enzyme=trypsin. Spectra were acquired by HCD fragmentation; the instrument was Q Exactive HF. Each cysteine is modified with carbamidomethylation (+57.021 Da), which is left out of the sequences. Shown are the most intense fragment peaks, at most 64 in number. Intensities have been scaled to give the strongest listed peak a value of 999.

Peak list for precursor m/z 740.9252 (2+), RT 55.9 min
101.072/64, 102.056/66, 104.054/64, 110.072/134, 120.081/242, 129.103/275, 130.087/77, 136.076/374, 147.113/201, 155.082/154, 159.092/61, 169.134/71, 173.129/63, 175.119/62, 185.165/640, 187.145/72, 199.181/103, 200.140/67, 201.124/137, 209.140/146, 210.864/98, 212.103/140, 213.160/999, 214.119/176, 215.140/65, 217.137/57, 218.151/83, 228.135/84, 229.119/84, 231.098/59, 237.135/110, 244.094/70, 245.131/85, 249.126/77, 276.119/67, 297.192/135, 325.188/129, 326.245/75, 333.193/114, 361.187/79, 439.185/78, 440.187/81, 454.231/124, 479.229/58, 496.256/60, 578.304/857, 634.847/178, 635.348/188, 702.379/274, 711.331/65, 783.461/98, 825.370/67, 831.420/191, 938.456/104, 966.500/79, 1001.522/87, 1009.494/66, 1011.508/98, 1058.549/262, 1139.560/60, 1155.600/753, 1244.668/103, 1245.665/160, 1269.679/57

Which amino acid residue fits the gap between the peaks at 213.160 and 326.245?
Gap 113.085: leucine or isoleucine (L/I), residue mass 113.084.

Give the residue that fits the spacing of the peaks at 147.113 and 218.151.
Spacing 71.038 -> alanine (A), residue mass 71.037.

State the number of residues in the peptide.
15 amino acid residues.

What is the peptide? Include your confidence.
1. VILPGGLEGAENLAK 0.99

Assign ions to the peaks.
147.113 is y1, 218.151 is y2, 702.379 is y7, 831.420 is y8, 1001.522 is y10, 1058.549 is y11, 1155.600 is y12, 578.304 is y12^2+, 634.847 is y13^2+, 213.160 is b2, 326.245 is b3, 129.103 is y1-H2O, 130.087 is y1-NH3, 200.140 is y2-H2O, 201.124 is y2-NH3, 185.165 is a2, 155.082 is int(PG), 212.103 is int(PGG), 228.135 is int(NL), 244.094 is int(EN), 325.188 is int(LPGG), 454.231 is int(PGGLE), 102.056 is immonium E, 635.348 is y13^2+ 13C

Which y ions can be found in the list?
y1, y2, y7, y8, y10, y11, y12 and y13.